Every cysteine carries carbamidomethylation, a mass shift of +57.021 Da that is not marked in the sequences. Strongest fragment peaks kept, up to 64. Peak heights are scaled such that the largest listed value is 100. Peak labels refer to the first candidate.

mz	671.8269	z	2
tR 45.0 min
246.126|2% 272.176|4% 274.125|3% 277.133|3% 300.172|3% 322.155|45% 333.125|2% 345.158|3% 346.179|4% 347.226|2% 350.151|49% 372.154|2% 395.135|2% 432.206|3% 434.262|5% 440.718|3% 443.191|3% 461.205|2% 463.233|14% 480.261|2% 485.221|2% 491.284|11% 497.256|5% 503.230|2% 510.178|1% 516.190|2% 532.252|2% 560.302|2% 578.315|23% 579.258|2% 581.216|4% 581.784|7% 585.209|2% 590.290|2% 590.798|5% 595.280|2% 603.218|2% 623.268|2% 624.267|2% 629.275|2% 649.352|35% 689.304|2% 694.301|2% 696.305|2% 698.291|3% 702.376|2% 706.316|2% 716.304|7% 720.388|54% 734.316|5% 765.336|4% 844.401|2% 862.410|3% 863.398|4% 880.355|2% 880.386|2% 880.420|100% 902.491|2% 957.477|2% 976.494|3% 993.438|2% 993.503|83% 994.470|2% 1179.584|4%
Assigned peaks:
ion	m/z
internal LC-CO	246.126
internal WL-CO	272.176
internal LC	274.125
internal WL	300.172
a2	322.155
internal LCA	345.158
y3	347.226
b2	350.151
y9-NH3 2+	432.206
y4	434.262
y9 2+	440.718
b3	463.233
y5	491.284
y10 2+	497.256
y6-H2O	560.302
y6	578.315
y11-NH3 2+	581.784
y11 2+	590.290
b4	623.268
y7	649.352
b5	694.301
y8-H2O	702.376
y8	720.388
b6	765.336
y9-H2O	862.410
y9-NH3	863.398
y9	880.420
y10	993.503
y11	1179.584
Candidate sequences:
1. YWLCAASGSSIK | 0.99
PTMs: only the fixed ones
Error: +0.4 ppm
Cleavages seen: 9 of 11
Precursor neutral mass: 1341.639 Da
Order not fixed by the main ion series: S10-K12

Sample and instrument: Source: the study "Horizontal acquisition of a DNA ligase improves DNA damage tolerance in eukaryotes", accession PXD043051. Sample source (organism): Adineta vaga. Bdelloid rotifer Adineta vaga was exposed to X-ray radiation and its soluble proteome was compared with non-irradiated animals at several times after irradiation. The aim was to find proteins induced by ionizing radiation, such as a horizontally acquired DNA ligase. Recorded for this sample: material: whole animal soluble protein extract. Proteins were cut into peptides with trypsin. MS/MS acquired on timsTOF Pro.